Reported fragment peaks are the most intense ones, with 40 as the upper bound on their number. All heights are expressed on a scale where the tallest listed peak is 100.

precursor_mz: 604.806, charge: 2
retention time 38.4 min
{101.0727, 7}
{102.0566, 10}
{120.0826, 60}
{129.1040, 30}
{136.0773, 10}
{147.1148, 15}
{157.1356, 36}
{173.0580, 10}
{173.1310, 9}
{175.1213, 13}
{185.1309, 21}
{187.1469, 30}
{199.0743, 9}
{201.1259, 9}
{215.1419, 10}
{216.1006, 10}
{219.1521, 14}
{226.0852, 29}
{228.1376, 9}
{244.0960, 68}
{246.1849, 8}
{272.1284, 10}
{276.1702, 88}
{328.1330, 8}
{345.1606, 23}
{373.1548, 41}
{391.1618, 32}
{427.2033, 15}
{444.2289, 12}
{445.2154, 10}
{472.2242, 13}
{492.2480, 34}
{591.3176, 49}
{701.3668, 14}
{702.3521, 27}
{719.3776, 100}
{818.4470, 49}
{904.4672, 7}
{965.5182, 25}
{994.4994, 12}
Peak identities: imm. Q = 101.0727 | a1 = 102.0566 | imm. F = 120.0826 | VT-CO internal = 173.1310 | y1 = 175.1213 | VT internal = 201.1259 | a2 = 216.1006 | b2-H2O = 226.0852 | VQ internal = 228.1376 | b2 = 244.0960 | y2 = 276.1702 | b3-H2O = 373.1548 | b3 = 391.1618 | b4-H2O = 472.2242 | y4 = 492.2480 | y5 = 591.3176 | y6-H2O = 701.3668 | y6-NH3 = 702.3521 | y6 = 719.3776 | y7 = 818.4470 | y8 = 965.5182
Proposed peptide: ENFVQVTDTR (confidence 99%)
Elemental formula: C51H81N15O19
Theoretical neutral mass: 1207.5833 Da
Cleavages seen: 7 of 9

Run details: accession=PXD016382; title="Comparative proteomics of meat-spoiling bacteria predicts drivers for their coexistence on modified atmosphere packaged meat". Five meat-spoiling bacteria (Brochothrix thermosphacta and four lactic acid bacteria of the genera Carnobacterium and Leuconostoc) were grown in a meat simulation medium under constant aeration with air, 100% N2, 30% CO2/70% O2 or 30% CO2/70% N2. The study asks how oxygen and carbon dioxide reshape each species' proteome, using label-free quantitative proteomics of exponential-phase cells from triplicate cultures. Conditions of this sample: material: bacterial cells; medium: meat simulation medium; time: exponential growth phase. The proteins had been digested by trypsin. Spectra from Q Exactive HF-X, fragmentation method HCD.